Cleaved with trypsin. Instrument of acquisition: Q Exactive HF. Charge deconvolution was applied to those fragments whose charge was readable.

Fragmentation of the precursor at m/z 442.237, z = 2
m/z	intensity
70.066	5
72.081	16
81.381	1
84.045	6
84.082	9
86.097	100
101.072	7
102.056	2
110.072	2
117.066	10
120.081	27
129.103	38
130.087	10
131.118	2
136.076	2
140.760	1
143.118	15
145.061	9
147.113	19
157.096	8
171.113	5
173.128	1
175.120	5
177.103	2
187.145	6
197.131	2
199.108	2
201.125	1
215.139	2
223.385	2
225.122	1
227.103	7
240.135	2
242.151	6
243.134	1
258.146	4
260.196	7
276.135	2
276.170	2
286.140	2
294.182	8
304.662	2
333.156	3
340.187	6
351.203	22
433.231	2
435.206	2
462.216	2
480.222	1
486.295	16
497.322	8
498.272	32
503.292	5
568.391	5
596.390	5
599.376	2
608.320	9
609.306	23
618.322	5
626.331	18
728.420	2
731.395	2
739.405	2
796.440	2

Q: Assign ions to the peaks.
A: 147.113: y1 +K; 294.182: y2 +F; 351.203: y3 +G; 498.272: y4 +F; 626.331: y5 +Q; 796.440: y7 +GI; 145.061: b2 +SG; 258.146: b3 +I; 129.103: y1-H2O; 130.087: y1-NH3; 276.170: y2-H2O; 609.306: y5-NH3; 240.135: b3-H2O; 117.066: a2; 433.231: parent-H2O++; 143.118: int. GI-CO; 171.113: int. GI; 242.151: int. IQ; 276.135: int. QF; 333.156: int. QFG; 480.222: int. QFGF; 84.045: imm Q-NH3; 84.082: imm K-NH3; 86.097: imm L/I; 101.072: imm Q; 120.081: imm F

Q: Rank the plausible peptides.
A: SGIQFGFK
Confidence in the match: firm, 99%

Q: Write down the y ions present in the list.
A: y1, y2, y3, y4, y5 and y7.

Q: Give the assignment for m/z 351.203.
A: Ion: y3. m/z: 351.203. Corresponds to the last 3 residues (GFK), charge 1+.

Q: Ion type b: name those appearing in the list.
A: b2 and b3.